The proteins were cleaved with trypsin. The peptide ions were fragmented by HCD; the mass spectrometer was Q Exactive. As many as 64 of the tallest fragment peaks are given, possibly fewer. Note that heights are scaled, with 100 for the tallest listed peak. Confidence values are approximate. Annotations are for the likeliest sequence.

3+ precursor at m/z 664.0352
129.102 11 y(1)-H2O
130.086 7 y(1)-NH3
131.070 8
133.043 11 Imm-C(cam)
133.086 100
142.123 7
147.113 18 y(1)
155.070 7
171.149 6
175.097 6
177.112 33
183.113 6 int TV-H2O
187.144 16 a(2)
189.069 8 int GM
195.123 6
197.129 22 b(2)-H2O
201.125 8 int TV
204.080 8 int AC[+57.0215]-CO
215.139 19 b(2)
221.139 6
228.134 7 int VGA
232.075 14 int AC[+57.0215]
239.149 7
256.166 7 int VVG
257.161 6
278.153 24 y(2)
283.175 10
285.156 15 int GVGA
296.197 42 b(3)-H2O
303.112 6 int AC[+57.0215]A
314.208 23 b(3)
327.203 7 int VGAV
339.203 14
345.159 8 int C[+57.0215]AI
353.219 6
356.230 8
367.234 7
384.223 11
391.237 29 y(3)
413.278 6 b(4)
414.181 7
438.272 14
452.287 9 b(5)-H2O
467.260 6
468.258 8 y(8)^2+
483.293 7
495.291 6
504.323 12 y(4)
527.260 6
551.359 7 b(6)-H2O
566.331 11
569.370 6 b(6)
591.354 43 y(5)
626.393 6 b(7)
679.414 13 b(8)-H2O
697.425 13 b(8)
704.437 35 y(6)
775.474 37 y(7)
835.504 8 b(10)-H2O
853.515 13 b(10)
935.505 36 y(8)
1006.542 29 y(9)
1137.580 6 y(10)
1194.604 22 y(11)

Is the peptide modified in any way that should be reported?
Yes - carbamidomethylation on C13.

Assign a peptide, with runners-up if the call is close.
{"ITVVGVGAVGMAC[+57.0215]AISILMK": "99%"}

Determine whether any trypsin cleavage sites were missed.
The peptide contains none.

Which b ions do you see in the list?
b2, b3, b4, b6, b7, b8 and b10.

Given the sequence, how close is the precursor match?
Error +0.6 ppm vs. calculated m/z 664.0348.

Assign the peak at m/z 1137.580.
m/z 1137.580: y(10), the last 10 residues (MACAISILMK), charge 1+.